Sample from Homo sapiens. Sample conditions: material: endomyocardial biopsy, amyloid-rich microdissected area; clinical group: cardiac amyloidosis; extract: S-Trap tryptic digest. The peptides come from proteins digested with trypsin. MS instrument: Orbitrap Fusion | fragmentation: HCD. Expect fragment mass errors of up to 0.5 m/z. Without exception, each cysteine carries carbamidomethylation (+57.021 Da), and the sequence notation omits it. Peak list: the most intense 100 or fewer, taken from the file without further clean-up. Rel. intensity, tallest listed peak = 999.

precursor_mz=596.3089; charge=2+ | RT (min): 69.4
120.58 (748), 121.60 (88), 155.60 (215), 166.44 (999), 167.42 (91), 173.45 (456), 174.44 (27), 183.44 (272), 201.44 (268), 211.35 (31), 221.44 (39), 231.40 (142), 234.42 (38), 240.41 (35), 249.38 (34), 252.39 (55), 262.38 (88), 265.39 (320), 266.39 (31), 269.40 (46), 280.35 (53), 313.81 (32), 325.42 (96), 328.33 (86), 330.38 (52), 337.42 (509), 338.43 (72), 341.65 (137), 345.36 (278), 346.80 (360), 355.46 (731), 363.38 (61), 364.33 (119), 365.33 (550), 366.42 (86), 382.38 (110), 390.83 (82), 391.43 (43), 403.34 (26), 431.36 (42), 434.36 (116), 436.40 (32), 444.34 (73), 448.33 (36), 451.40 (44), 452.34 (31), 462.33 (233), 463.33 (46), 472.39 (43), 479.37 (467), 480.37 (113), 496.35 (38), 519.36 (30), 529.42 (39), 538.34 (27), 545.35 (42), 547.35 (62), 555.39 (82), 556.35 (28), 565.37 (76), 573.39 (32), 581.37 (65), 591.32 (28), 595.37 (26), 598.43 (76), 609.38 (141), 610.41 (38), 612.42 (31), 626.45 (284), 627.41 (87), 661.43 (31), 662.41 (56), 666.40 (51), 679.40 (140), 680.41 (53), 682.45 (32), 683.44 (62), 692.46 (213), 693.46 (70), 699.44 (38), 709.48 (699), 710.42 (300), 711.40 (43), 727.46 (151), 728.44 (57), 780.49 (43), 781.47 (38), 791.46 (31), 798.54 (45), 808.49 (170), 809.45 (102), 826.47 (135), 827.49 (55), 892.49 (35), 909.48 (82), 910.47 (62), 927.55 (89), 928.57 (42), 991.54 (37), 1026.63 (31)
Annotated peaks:
y1 166.44
y2 265.39
b2 201.44
b4 355.46
b7 679.40
b8 826.47
b9 927.55
b10 1026.63
b2-H2O 183.44
b3-H2O 280.35
b4-H2O 337.42
b5-H2O 434.36
b8-H2O 808.49
a2 173.45
b7 M+1 680.41
b8-H2O M+1 809.45
b8 M+1 827.49
b9 M+1 928.57
Ranking:
* EAPGPINFTVF - 99%
Formula: C57H82N12O16 | Neutral mass: 1190.603 Da | Termini: one end was not made by the enzyme